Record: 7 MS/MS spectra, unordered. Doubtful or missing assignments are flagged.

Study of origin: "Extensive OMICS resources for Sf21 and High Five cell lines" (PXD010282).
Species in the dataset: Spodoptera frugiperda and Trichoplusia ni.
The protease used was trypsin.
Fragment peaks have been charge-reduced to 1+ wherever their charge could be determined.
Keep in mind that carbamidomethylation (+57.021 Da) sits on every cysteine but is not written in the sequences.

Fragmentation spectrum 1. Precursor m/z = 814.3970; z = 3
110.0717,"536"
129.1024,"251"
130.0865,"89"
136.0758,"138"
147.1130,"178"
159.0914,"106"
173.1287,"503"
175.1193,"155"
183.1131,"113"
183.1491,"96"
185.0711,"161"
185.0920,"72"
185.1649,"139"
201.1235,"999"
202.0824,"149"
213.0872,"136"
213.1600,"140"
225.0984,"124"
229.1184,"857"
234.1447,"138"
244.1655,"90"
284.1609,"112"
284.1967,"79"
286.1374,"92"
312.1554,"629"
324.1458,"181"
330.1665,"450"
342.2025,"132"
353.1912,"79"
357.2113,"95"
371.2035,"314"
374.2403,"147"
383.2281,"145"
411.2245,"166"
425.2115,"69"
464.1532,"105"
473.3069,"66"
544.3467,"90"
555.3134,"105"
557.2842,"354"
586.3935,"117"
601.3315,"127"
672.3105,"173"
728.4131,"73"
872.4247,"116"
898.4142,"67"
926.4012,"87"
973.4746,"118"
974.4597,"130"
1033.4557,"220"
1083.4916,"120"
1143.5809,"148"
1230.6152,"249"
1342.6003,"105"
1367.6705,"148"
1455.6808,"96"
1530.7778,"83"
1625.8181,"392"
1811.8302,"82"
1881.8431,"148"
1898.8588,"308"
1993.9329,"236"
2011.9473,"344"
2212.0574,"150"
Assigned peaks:
m/z 147.1130: y1 +K
m/z 234.1447: y2 +S
m/z 371.2035: y3 +H
m/z 557.2842: y4 +W
m/z 672.3105: y5 +D
m/z 973.4746: y8 +TSL
m/z 1143.5809: y10 +GI
m/z 1230.6152: y11 +S
m/z 1367.6705: y12 +H
m/z 1811.8302: y16
m/z 1898.8588: y17 +S
m/z 2011.9473: y18 +L
m/z 2212.0574: y20 +TV
m/z 229.1184: b2 +VE
m/z 330.1665: b3 +T
m/z 129.1024: y1-18
m/z 130.0865: y1-17
m/z 353.1912: y3-18
m/z 1881.8431: y17-17
m/z 1993.9329: y18-18
m/z 312.1554: b3-18
m/z 411.2245: b4-18
m/z 201.1235: a2
m/z 185.1649: int. VL-28
m/z 202.0824: int. SN
m/z 213.1600: int. VL
m/z 225.0984: int. SH
m/z 324.1458: int. WH
m/z 110.0717: imm(H)
m/z 159.0914: imm(W)
Top hit: VETVLSNENSHSGITSLDWHSK with an M+1 precursor (0.99)

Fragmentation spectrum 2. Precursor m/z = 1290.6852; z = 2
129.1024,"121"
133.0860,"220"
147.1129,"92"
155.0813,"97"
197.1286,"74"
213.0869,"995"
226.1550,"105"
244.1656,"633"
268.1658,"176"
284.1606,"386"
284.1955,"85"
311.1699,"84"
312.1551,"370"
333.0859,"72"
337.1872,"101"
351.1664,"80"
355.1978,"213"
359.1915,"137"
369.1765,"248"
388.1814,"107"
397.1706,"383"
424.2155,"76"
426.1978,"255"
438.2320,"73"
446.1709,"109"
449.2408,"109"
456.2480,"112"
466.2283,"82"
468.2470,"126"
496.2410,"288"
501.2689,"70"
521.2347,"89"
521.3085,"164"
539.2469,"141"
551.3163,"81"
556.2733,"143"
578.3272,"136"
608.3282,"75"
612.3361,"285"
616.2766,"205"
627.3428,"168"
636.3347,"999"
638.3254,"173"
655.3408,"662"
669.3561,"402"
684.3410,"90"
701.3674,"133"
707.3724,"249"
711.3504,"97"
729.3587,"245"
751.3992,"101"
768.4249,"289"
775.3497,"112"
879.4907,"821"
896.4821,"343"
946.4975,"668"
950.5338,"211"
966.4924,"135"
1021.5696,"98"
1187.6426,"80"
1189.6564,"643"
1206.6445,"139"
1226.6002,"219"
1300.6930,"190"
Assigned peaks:
m/z 147.1129: y1 +K
m/z 244.1656: y2 +P
m/z 359.1915: y3 +D
m/z 612.3361: y6 +PGV
m/z 669.3561: y7 +G
m/z 879.4907: y9 +PL
m/z 950.5338: y10 +A
m/z 1021.5696: y11 +A
m/z 1189.6564: y13 +PA
m/z 397.1706: b4
m/z 496.2410: b5 +V
m/z 129.1024: y1-18
m/z 226.1550: y2-18
m/z 1300.6930: y14-17
m/z 369.1765: a4
m/z 468.2470: a5
m/z 268.1658: int. PGL
m/z 311.1699: int. PAAA
m/z 312.1551: int. VPD
m/z 355.1978: int. PGLS
m/z 388.1814: int. SSNV
m/z 466.2283: int. PDVPG
m/z 521.3085: int. PAAAPL
m/z 556.2733: int. PGLSSN
Top hit: (+27.99)-GVPDVPGLSSNVIQPAAAPLGPGVDPK (0.30); anything else (0.70)

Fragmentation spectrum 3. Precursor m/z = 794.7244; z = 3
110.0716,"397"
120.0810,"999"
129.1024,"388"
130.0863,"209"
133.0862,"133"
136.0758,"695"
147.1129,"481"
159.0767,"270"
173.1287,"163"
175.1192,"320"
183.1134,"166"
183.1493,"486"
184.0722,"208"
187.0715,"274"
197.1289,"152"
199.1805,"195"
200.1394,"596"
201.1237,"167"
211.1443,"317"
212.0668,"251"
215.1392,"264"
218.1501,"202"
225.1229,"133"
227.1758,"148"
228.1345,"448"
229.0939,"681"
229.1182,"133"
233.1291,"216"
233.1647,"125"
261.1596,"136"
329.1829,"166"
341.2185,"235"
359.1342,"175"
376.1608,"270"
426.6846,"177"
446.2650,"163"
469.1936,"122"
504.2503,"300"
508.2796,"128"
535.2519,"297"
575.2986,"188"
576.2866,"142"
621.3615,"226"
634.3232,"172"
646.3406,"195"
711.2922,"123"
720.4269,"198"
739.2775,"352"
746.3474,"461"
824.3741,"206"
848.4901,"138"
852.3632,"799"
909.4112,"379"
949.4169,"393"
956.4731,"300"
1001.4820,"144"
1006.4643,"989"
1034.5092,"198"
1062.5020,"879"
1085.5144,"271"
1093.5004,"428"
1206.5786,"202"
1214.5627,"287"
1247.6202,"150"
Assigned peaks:
m/z 175.1192: y1 +R
m/z 746.3474: y6
m/z 909.4112: y7 +Y
m/z 1006.4643: y8 +P
m/z 1093.5004: y9 +S
m/z 1206.5786: y10 +L
m/z 739.2775: b6
m/z 852.3632: b7 +I
m/z 426.6846: b7^2
m/z 949.4169: b8 +P
m/z 1062.5020: b9 +L
m/z 824.3741: a7
m/z 1034.5092: a9
m/z 110.0716: imm(H)
m/z 136.0758: imm(Y)
Top hit: DGEHYHIPLLLSPYGYSTYR with an M+1 precursor (0.99)

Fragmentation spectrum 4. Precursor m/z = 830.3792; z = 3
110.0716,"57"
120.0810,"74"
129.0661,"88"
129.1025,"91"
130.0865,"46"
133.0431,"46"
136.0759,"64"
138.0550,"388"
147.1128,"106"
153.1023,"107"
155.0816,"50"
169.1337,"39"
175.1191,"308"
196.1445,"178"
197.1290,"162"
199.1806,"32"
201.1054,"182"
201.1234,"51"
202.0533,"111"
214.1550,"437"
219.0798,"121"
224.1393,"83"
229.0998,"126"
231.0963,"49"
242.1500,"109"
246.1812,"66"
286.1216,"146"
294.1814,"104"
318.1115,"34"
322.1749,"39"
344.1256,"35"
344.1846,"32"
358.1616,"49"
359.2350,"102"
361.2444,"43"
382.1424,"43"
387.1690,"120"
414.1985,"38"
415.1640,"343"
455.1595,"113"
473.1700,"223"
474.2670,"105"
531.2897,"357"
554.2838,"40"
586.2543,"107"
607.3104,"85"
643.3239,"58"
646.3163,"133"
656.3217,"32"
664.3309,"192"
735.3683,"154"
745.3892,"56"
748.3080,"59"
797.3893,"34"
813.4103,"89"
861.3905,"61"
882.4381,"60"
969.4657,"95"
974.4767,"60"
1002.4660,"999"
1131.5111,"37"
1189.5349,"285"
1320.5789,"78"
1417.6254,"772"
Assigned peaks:
m/z 147.1128: y1 +K
m/z 294.1814: y2 +F
m/z 607.3104: y5 +PSE
m/z 664.3309: y6 +G
m/z 735.3683: y7 +A
m/z 882.4381: y8 +F
m/z 969.4657: y9 +S
m/z 219.0798: b2 +AM(+15.99)
m/z 382.1424: b3 +Y
m/z 748.3080: b7
m/z 861.3905: b8 +I
m/z 974.4767: b9 +I
m/z 129.1025: y1-18
m/z 130.0865: y1-17
m/z 646.3163: y6-18
m/z 155.0816: b2-64
m/z 797.3893: b8-64
m/z 110.0716: imm(H)
m/z 120.0810: imm(F)
m/z 133.0431: imm(C(cam))
m/z 136.0759: imm(Y)
Top hit: AM(+15.99)YAASHIIQNSGCSFAGPSEFK (0.99)

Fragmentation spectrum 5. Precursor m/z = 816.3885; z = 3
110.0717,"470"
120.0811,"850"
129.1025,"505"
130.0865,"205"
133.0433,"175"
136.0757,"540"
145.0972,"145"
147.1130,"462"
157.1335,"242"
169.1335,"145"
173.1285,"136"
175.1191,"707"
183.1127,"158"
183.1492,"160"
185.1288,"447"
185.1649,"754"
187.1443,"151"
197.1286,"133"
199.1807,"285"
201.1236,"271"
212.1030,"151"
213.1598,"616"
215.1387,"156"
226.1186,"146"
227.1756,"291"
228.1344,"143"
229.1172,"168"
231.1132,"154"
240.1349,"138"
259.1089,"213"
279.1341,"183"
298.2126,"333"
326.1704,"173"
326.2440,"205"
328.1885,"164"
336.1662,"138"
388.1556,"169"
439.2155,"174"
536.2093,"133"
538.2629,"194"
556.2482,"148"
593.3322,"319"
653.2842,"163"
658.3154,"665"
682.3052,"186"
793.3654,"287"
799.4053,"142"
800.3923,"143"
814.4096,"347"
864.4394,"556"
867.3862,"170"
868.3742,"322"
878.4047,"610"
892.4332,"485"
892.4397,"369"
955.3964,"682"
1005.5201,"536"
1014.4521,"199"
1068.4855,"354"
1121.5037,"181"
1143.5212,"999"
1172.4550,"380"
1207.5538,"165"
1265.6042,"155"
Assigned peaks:
m/z 147.1130: y1 +K
m/z 439.2155: y3 +YE
m/z 682.3052: y5 +NE
m/z 868.3742: y7 +AD
m/z 955.3964: y8 +S
m/z 1068.4855: y9 +L
m/z 793.3654: b7
m/z 892.4332: b8 +V
m/z 1005.5201: b9 +L
m/z 129.1025: y1-18
m/z 130.0865: y1-17
m/z 1265.6042: y11-17
m/z 229.1172: b4-17^2
m/z 864.4394: a8
m/z 133.0433: imm(C(cam))
m/z 136.0757: imm(Y)
Top hit: YRPGVM(+31.99)GVLCTLLSADNEYEK (0.40); anything else (0.60)

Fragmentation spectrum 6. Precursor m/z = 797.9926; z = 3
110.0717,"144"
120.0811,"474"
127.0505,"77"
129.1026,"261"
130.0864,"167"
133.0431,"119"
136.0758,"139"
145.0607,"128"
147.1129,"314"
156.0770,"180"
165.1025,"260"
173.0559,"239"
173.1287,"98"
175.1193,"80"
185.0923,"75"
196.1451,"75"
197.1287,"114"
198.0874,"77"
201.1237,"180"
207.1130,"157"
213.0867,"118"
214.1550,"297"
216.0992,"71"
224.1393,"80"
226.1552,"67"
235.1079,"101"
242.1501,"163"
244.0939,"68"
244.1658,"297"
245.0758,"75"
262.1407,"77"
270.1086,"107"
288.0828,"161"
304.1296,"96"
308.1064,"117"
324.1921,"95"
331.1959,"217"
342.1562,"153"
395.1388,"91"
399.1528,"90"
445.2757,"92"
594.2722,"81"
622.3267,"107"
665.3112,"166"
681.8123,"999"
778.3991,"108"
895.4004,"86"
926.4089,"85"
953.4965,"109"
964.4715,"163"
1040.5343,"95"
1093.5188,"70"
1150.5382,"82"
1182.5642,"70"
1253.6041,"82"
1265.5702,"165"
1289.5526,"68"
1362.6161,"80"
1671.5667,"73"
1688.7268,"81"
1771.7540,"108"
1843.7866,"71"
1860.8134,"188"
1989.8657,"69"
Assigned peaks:
m/z 147.1129: y1 +K
m/z 244.1658: y2 +P
m/z 331.1959: y3 +S
m/z 622.3267: y5 +YQ
m/z 964.4715: y8 +ENV
m/z 1093.5188: y9 +E
m/z 1688.7268: y14
m/z 895.4004: y15^2 +T
m/z 1860.8134: y16 +A
m/z 1989.8657: y17 +E
m/z 173.0559: b2 +DG
m/z 288.0828: b3 +D
m/z 1671.5667: b15
m/z 129.1026: y1-18
m/z 130.0864: y1-17
m/z 226.1552: y2-18
m/z 1771.7540: y15-18
m/z 1843.7866: y16-17
m/z 145.0607: a2
m/z 136.0758: imm(Y)
Top hit: DGDDEATVETVEEENVYQSPK and a calcium ion in place of two protons (+37.947 Da), position not fixed by the fragments (0.90)

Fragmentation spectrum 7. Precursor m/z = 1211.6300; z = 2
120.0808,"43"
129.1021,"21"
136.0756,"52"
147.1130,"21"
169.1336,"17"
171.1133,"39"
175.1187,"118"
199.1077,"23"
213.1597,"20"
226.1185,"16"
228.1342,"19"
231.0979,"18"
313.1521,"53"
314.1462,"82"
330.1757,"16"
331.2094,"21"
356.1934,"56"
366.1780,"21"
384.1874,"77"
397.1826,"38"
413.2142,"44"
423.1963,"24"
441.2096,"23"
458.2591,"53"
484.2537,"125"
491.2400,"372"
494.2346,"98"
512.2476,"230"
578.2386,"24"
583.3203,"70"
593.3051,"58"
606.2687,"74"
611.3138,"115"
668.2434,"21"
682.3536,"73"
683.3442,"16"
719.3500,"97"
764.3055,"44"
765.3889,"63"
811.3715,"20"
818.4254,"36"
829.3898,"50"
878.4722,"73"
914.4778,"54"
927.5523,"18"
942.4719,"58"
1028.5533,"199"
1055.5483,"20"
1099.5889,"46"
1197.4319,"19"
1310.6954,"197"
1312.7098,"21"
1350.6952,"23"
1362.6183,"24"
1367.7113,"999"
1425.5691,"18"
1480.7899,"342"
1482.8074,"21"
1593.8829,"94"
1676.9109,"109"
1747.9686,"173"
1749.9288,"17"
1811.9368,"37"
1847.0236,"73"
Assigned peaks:
m/z 175.1187: y1 +R
m/z 331.2094: y3 +GV
m/z 491.2400: y4 +C
m/z 606.2687: y5 +D
m/z 719.3500: y6 +L
m/z 818.4254: y7 +V
m/z 1028.5533: y9 +PL
m/z 1099.5889: y10 +A
m/z 1310.6954: y12 +PN
m/z 1367.7113: y13 +G
m/z 1480.7899: y14 +I
m/z 1593.8829: y15 +L
m/z 1811.9368: y17 +AM(+15.99)
m/z 199.1077: b2 +PT
m/z 313.1521: b4 +GG
m/z 384.1874: b5 +A
m/z 441.2096: b6 +G
m/z 512.2476: b7 +A
m/z 611.3138: b8 +V
m/z 682.3536: b9 +A
m/z 829.3898: b10 +M(+15.99)
m/z 942.4719: b11 +L
m/z 1055.5483: b12 +I
m/z 914.4778: y8-17
m/z 1350.6952: y13-17
m/z 1676.9109: y16-64
m/z 1847.0236: y18-64
m/z 366.1780: b5-18
m/z 423.1963: b6-18
m/z 494.2346: b7-18
m/z 593.3051: b8-18
m/z 765.3889: b10-64
m/z 811.3715: b10-18
m/z 878.4722: b11-64
m/z 171.1133: a2
m/z 228.1342: a3
m/z 356.1934: a5
m/z 413.2142: a6
m/z 484.2537: a7
m/z 583.3203: a8
m/z 213.1597: int. LV
Top hit: PTGGAGAVAM(+15.99)LIGPNAPLVLDCGVR (0.99)